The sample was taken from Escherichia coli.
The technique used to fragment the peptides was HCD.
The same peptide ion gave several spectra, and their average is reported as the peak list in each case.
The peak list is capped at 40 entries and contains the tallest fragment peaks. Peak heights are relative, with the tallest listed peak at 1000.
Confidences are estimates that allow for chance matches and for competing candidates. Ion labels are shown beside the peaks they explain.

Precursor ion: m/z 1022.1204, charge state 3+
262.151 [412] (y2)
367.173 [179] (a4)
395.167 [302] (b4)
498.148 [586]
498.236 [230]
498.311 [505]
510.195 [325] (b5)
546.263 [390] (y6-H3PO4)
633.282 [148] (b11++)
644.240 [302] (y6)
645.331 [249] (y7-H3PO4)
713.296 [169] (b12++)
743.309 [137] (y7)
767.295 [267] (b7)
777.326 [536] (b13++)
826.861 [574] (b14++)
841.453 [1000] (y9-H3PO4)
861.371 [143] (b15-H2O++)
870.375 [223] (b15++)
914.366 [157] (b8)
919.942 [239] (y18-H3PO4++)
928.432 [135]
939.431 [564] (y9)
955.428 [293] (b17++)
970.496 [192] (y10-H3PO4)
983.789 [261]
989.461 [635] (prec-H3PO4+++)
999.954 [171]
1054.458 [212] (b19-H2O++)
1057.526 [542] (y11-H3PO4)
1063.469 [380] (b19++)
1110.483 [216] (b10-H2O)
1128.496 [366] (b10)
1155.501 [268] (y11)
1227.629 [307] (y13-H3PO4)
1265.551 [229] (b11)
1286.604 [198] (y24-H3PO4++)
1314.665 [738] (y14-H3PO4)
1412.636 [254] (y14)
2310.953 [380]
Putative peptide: GEAHDQEFTIHC[Carbamidomethyl]QVSGLSEPVVGTGS[Phospho]SR
Est. probability: 0.75
Runners-up: GEAHDQEFTIHC[Carbamidomethyl]QVSGLSEPVVGT[Phospho]GSSR, 0.10; GEAHDQEFTIHC[Carbamidomethyl]QVSGLSEPVVGTGSS[Phospho]R, 0.10
Protein: Ribonuclease 3 (rnc, P0A7Y0); Residues: 181-208